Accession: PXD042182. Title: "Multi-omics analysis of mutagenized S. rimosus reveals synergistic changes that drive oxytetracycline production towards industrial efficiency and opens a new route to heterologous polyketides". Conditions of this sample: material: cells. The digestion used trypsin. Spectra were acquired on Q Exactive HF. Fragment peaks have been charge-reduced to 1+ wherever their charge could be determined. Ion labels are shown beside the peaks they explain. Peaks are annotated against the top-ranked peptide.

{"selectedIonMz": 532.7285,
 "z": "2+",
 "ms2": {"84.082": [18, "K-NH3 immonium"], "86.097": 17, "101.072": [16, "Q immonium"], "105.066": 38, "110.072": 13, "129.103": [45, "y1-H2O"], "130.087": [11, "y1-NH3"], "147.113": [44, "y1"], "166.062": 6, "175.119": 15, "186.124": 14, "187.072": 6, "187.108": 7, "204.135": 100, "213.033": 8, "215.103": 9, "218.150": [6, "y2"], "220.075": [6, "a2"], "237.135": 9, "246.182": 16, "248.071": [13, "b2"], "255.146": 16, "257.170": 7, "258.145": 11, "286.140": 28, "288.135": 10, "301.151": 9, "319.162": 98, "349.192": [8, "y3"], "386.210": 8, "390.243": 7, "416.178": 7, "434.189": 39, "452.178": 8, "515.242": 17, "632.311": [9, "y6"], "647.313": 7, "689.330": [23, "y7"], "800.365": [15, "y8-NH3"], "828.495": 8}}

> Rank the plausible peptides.
SC(cam)QGPADMAK
Match confidence: confident
Could also be: nothing close

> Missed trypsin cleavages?
No, none.

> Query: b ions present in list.
b2.